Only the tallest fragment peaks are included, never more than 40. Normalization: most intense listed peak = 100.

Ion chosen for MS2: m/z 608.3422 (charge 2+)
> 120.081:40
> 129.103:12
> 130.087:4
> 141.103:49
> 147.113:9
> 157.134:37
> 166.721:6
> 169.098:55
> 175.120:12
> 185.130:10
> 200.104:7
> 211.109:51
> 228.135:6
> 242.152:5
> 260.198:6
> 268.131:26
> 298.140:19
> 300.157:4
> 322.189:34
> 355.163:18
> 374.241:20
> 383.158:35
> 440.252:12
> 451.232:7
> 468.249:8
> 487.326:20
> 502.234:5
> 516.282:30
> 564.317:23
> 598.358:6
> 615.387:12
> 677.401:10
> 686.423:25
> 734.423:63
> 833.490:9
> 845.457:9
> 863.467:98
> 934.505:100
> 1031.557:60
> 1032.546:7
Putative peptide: ALPAQ(deam)GLIEFR
P(correct): 0.99
Modifications: deamidation on Q5
Formula: C56H90N14O16
Matched intensity: 71%
Neutral mass: 1214.670 Da
Order not fixed by the main ion series: A1-L2
Ions assigned: 175.12 -> y1 +R | 322.19 -> y2 +F | 451.23 -> y3 +E | 564.32 -> y4 +I | 677.40 -> y5 +L | 734.42 -> y6 +G | 863.47 -> y7 +Q(deam) | 934.51 -> y8 +A | 1031.56 -> y9 +P | 516.28 -> y9^2 | 185.13 -> b2 +AL | 845.46 -> y7-18 | 157.13 -> a2 | 141.10 -> internal PA-28 | 169.10 -> internal PA | 298.14 -> internal PAQ(deam) | 300.16 -> internal Q(deam)GL | 355.16 -> internal PAQ(deam)G | 468.25 -> internal PAQ(deam)GL | 120.08 -> imm F

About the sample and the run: The biological source of the sample is Homo sapiens. Sample details: clinical group: histologically normal; time: adult; material: heart; extract: basic reversed-phase peptide fractionation; method: basic reversed-phase fractionation, LTQ Orbitrap Velos; fraction: 23. The technique used to fragment the peptides was HCD.